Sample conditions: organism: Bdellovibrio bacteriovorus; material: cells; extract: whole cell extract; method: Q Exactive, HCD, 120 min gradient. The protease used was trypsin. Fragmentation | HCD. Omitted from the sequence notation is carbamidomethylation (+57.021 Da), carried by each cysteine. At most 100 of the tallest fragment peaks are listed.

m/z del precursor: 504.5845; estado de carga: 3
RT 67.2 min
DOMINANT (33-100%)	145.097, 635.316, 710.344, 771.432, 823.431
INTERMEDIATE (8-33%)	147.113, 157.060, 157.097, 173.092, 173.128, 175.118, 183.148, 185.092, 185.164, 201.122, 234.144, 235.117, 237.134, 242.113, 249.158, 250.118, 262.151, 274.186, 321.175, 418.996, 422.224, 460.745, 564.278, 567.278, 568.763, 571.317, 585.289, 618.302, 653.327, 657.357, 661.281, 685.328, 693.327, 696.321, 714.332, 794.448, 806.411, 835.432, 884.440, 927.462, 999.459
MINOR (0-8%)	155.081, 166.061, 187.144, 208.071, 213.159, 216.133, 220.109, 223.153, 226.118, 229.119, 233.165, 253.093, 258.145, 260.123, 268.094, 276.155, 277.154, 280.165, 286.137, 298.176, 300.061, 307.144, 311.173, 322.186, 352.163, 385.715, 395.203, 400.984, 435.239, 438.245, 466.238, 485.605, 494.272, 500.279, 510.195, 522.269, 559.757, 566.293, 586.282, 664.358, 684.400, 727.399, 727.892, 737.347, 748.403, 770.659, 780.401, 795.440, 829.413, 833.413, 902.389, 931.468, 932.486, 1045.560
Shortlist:
  YLVHDGLEYTSSK 99%
Chemical formula: C68H102N16O23
Mass error: +0.9 ppm
Explained intensity: 24%
Backbone bonds with an ion: 11 of 12
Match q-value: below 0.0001
Species: Bdellovibrio bacteriovorus
Observed mass: 1510.732 Da
Residues the ladder does not order: Y1-L2
Identified fragments:
147.11 y1
234.14 y2
321.18 y3
422.22 y4
585.29 y5
714.33 y6
884.44 y8
999.46 y9
568.76 y10++
618.30 y11++
277.15 b2
685.33 b6
927.46 b8
216.13 y2-H2O
567.28 y5-H2O
696.32 y6-H2O
559.76 y10-H2O++
780.40 b7-H2O
249.16 a2
286.14 int. DGL
352.16 int. VHD